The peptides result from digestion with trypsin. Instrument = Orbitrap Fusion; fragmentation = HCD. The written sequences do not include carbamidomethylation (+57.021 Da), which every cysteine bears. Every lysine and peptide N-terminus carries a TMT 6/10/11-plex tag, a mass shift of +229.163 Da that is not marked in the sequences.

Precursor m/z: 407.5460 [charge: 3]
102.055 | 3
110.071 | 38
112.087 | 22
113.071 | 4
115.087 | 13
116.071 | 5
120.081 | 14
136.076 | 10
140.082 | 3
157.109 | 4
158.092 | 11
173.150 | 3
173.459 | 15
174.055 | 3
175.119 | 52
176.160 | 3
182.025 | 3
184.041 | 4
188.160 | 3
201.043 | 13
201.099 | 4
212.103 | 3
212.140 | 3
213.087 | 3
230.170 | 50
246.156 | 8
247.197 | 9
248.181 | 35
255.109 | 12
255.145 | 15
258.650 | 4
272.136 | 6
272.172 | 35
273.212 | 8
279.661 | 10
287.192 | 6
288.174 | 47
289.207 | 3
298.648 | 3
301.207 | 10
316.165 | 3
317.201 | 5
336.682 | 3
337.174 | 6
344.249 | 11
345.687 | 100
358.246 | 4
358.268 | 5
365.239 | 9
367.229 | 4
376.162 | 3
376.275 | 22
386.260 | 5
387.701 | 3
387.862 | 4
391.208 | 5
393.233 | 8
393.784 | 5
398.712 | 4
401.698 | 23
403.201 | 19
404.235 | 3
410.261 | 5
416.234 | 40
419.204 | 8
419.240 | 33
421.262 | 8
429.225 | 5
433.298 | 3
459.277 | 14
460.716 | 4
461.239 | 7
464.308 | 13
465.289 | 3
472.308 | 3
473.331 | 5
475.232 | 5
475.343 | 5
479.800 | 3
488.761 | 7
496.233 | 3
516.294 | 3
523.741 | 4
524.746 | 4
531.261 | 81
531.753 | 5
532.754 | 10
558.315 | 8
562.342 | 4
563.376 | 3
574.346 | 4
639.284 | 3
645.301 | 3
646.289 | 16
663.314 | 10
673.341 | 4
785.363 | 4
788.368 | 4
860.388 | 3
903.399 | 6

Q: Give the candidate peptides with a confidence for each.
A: ADDDRFPR (confident, 99%)

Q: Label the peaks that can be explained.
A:
112.087,imm R-NH3
120.081,imm F
157.109,y1-H2O+
158.092,y1-NH3+
175.119,y1+
230.170,whole tag
255.145,y2-NH3+
272.136,internal DR
272.172,y2+
273.212,a1+
279.661,y4-NH3++
288.174,y4++
301.207,b1+
336.682,y5-H2O++
337.174,y5-NH3++
345.687,y5++
401.698,b5++
403.201,y6++
416.234,b2+
419.204,internal DRF
419.240,y3+
460.716,y7++
475.232,b6++
531.261,b3+
558.315,y4-NH3+
646.289,b4+
673.341,y5-NH3+
785.363,b5-NH3+
788.368,y6-NH3+
903.399,y7-NH3+

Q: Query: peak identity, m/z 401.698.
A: The ion b5++ gives the peak at m/z 401.698; it corresponds to the first 5 residues (ADDDR), charge 2+.

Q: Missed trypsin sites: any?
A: 1, located after R5.

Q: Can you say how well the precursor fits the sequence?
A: The calculated m/z comes out at 407.5456, for an error of +1.1 ppm.